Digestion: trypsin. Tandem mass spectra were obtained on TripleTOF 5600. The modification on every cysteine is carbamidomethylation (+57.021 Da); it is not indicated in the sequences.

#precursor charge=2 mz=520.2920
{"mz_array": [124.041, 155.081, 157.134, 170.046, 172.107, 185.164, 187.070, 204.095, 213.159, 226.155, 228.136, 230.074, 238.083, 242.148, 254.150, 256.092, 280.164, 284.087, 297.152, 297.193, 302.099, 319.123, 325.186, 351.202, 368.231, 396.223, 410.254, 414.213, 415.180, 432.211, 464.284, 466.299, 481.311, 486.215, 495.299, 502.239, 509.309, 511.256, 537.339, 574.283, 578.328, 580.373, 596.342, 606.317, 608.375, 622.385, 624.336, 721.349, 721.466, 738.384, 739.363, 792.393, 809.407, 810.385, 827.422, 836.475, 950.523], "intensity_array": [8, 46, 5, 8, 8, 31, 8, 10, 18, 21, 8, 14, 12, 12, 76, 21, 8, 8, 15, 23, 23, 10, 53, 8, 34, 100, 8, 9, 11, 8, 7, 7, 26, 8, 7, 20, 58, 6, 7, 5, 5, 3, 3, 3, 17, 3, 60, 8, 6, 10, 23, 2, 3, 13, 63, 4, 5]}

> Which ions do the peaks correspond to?
204.10 (y2 +NA) | 319.12 (y3 +D) | 432.21 (y4 +L) | 574.28 (y6 +AA) | 827.42 (y9 +PGV) | 213.16 (b2 +VL) | 466.30 (b5 +PGV) | 537.34 (b6 +A) | 608.38 (b7 +A) | 721.47 (b8 +L) | 836.48 (b9 +D) | 950.52 (b10 +N) | 187.07 (y2-NH3) | 302.10 (y3-NH3) | 415.18 (y4-NH3) | 486.22 (y5-NH3) | 809.41 (y9-H2O) | 810.39 (y9-NH3) | 185.16 (a2) | 242.15 (internal VAA) | 254.15 (internal PGV) | 325.19 (internal PGVA) | 396.22 (internal PGVAA) | 509.31 (internal PGVAAL)

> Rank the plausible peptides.
VLPGVAALDNA (0.99)

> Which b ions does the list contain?
b2, b5, b6, b7, b8, b9 and b10.

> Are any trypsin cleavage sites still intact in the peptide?
Missed cleavages: none.

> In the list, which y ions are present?
y2, y3, y4, y6 and y9.

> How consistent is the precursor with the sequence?
The error is -1.5 ppm relative to the theoretical m/z of 520.2928.